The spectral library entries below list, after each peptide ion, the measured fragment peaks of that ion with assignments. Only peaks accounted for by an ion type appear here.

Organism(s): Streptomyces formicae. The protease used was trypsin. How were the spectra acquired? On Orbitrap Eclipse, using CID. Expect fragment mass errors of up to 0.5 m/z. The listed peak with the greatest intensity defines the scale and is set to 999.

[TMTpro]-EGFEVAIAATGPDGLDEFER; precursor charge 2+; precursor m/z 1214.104
451.20 | 34 <y3>
491.30 | 43 <b2>
580.19 | 222 <y4>
581.30 | 90 <y4+i>
610.28 | 52 <a3>
638.38 | 106 <b3>
639.44 | 25 <b3+i>
695.27 | 53 <y5>
739.36 | 47 <a4>
767.42 | 342 <b4>
768.27 | 183 <b4+i>
865.41 | 925 <y7>
866.44 | 999 <b5>
867.40 | 362 <b5+i>
937.51 | 453 <b6>
938.49 | 271 <b6+i>
963.46 | 27 <y8-NH3>
980.55 | 34 <y8>
1022.58 | 50 <a7>
1050.61 | 646 <b7>
1051.61 | 504 <b7+i>
1121.56 | 429 <b8>
1122.60 | 355 <b8+i>
1134.49 | 320 <y10>
1192.61 | 330 <b9>
1193.61 | 255 <b9+i>
1235.51 | 258 <y11>
1236.52 | 233 <y11+i>
1293.73 | 272 <b10>
1294.66 | 196 <b10+i>
1306.59 | 270 <y12>
1332.67 | 86 <b11-H2O>
1333.50 | 67 <b11-H2O+i>
1350.77 | 38 <b11>
1377.65 | 499 <y13>
1429.76 | 24 <b12-H2O>
1473.63 | 27 <y14-NH3>
1490.71 | 141 <y14>
1561.78 | 248 <y15>
1562.81 | 739 <b13>
1563.78 | 575 <b13+i>
1660.72 | 92 <y16>
1789.77 | 51 <y17>
1847.91 | 55 <b16>
1994.00 | 57 <y19>
ID confidence: 99%

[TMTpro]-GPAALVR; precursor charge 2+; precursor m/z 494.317
158.05 | 48 <y1-NH3>
175.08 | 345 <y1>
257.12 | 139 <y2-NH3>
362.25 | 208 <b1>
363.14 | 46 <b1+i>
387.26 | 62 <y3>
458.35 | 171 <y4>
459.16 | 491 <b2>
485.31 | 990 <parent-H2O(2+)>
601.38 | 565 <b4>
626.39 | 213 <y6>
714.44 | 790 <b5>
813.53 | 999 <b6>
814.35 | 81 <b6+i>
ID confidence: 99%

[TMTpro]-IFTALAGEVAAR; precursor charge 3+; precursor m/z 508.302
175.08 | 26 <y1>
246.13 | 188 <y2>
317.16 | 140 <y3>
337.13 | 32 <y7(2+)>
369.30 | 100 <b4(2+)>
393.65 | 59 <y8(2+)>
416.27 | 116 <y4>
417.29 | 26 <y4+i>
425.74 | 617 <b5(2+)>
461.26 | 999 <b6(2+)>
489.80 | 187 <b7(2+)>
545.27 | 104 <y5>
546.29 | 22 <y5+i>
554.28 | 130 <b8(2+)>
584.34 | 21 <y6-H2O>
602.34 | 715 <y6>
603.25 | 163 <y6+i>
603.85 | 273 <b9(2+)>
639.34 | 382 <b10(2+)>
666.40 | 19 <b3>
673.32 | 226 <y7>
674.30 | 46 <y7+i>
674.82 | 70 <b11(2+)>
737.45 | 178 <b4>
738.45 | 45 <b4+i>
786.45 | 24 <y8>
850.51 | 41 <b5>
851.46 | 16 <b5+i>
921.51 | 11 <b6>
ID confidence: 99%

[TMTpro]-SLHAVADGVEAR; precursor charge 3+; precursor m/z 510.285
246.09 | 168 <y2>
321.69 | 698 <b3(2+)>
357.19 | 999 <b4(2+) or y3-H2O>
375.20 | 41 <y3>
406.81 | 814 <b5(2+)>
442.22 | 358 <b6(2+)>
487.34 | 101 <b2-H2O>
488.20 | 26 <b2-H2O+i>
499.80 | 277 <b7(2+)>
505.31 | 69 <b2>
528.27 | 87 <b8(2+)>
531.35 | 236 <y5>
532.29 | 48 <y5+i>
577.91 | 74 <b9(2+)>
642.32 | 386 <b10(2+) or b3>
646.33 | 311 <y6>
647.21 | 74 <y6+i>
717.38 | 583 <y7>
718.38 | 138 <y7+i>
816.47 | 299 <y8>
817.30 | 67 <y8+i>
887.46 | 218 <y9>
888.45 | 61 <y9+i>
ID confidence: 99%